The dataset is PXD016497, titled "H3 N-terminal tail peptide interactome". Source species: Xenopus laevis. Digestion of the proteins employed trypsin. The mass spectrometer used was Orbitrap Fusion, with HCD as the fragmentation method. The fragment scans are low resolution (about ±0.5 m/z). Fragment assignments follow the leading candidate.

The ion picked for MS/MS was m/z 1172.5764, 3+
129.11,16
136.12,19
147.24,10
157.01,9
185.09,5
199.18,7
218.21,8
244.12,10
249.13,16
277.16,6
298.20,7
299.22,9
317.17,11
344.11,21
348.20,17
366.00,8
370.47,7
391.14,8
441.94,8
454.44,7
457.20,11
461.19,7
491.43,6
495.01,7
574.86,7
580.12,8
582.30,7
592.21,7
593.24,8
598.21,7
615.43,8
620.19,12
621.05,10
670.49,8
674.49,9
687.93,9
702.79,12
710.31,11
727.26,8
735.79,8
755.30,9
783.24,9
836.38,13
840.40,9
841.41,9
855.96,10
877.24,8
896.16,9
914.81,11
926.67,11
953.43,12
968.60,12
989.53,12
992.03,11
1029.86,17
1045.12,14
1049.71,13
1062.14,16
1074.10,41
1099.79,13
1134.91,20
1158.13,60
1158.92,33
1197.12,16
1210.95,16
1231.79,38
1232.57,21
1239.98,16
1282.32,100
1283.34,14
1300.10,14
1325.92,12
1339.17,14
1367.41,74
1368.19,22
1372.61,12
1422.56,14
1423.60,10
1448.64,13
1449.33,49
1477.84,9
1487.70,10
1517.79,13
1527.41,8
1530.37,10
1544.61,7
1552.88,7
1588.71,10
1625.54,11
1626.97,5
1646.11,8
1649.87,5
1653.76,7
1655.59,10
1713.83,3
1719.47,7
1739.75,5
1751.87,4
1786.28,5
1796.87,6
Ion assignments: {"y1": 147.24, "y2": 218.21, "y3": 317.17, "y7²⁺": 370.47, "y8": 836.38, "y22²⁺": 1074.10, "y24²⁺": 1158.13, "y25²⁺": 1231.79, "y26²⁺": 1282.32, "y27²⁺": 1339.17, "y28²⁺": 1367.41, "y30²⁺": 1530.37, "y32²⁺": 1653.76, "b4": 457.20, "b5": 620.19, "b6": 783.24, "b7": 840.40, "b8": 953.43, "b16": 1751.87, "b24²⁺": 1239.98, "b32²⁺": 1649.87, "y1-H2O": 129.11, "y3-H2O": 299.22, "y16-H2O": 1588.71, "a6": 755.30, "y29²⁺ or b13-H2O": 1448.64, "imm Y": 136.12}
Possible sequences:
#1 LPMDYYGITFPAPATLTGRDGGLASNPYSGDVAK (0.99)
Formula: C158H239N39O50S
Explained intensity: 40%
Order taken from the database: L1-P2, M3-D4, P11-A12, P13-L16, T17-A24, S25-N26, Y28-D31